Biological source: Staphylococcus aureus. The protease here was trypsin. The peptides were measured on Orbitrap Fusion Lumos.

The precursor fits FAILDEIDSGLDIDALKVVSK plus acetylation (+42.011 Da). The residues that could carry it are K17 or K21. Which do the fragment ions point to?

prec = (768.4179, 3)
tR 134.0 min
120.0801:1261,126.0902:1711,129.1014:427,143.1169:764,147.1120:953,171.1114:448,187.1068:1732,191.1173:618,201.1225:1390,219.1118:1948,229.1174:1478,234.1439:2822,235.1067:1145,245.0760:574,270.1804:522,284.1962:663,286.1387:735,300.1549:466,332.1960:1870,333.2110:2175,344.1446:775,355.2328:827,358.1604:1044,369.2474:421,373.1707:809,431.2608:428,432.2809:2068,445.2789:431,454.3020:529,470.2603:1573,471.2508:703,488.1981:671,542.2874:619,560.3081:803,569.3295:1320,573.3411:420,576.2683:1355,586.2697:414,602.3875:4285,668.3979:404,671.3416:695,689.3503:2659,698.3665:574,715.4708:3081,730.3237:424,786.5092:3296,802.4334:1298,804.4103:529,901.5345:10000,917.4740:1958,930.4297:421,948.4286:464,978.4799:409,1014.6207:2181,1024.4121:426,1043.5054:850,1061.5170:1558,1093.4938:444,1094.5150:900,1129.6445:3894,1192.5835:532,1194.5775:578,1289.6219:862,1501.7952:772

Answer: K17 (FAILDEIDSGLDIDALK(+42.01)VVSK). The evidence from y2 at 234.1439, y3 at 333.2110 and y4 at 432.2809 fits K17 and not K21.

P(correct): 90%
Explained peaks: 147.1120 (y1); 234.1439 (y2); 333.2110 (y3); 432.2809 (y4); 602.3875 (y5); 715.4708 (y6); 786.5092 (y7); 901.5345 (y8); 1014.6207 (y9); 1129.6445 (y10); 1501.7952 (y14); 219.1118 (b2); 332.1960 (b3); 445.2789 (b4); 560.3081 (b5); 689.3503 (b6); 802.4334 (b7); 1061.5170 (b10); 1289.6219 (b12); 129.1014 (y1-18); 671.3416 (b6-18); 1043.5054 (b10-18); 191.1173 (a2); 171.1114 (internal-GL); 187.1068 (internal-VS); 201.1225 (internal-LD-28); 229.1174 (internal-LD); 245.0760 (internal-DE); 270.1804 (internal-K(+42.01)V); 284.1962 (internal-LK(+42.01)); 286.1387 (internal-GLD); 300.1549 (internal-IDA); 344.1446 (internal-DID); 355.2328 (internal-ALK(+42.01)); 358.1604 (internal-LDE); 369.2474 (internal-K(+42.01)VV); 373.1707 (internal-IDSG); 454.3020 (internal-ALK(+42.01)V); 470.2603 (internal-DALK(+42.01)); 120.0801 (Imm-F); 126.0902 (Imm-K(ac)-17); 143.1169 (Imm-K(ac))